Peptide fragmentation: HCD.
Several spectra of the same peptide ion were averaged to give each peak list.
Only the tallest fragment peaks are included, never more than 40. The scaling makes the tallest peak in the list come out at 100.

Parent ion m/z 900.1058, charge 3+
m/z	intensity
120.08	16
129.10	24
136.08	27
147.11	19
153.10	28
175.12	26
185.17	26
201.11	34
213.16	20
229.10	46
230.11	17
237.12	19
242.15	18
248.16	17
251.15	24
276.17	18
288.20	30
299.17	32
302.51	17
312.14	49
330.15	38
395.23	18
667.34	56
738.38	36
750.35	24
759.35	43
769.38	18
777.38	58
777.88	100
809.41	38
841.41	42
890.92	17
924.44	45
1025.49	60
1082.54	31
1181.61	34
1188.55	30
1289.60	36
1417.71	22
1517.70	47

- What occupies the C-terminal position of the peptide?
  K, lysine.

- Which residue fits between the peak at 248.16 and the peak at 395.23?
  They sit 147.07 apart, and that matches phenylalanine (F) (residue mass 147.07).

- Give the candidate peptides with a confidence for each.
  #1 VLAEGQNELQVPMTYTDAAGNTFTK: almost certain, 99%

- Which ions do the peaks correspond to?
  y10+ 1025.49
y6+ 667.34
internal PMT-H2O 312.14
y14+ 1517.70
internal PM 229.10
y9+ 924.44
y14++ 759.35
b8+ 841.41
internal PMT 330.15
y8+ 809.41
y12+ 1289.60
y7+ 738.38
internal PM-CO 201.11
b11+ 1181.61
b10+ 1082.54
y11+ 1188.55
immonium Y 136.08
a2+ 185.17
y14-H2O++ 750.35
y1-H2O+ 129.10
b2+ 213.16
y1+ 147.11
y3+ 395.23
internal LQ 242.15
y2+ 248.16
immonium F 120.08

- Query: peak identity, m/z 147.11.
  m/z 147.11 is assigned as y1+, that is, the last residue (K), charge 1+.

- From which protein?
  Membrane protein insertase YidC (yidC, P25714), residues 139 to 163.

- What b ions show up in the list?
  b2, b8, b10 and b11.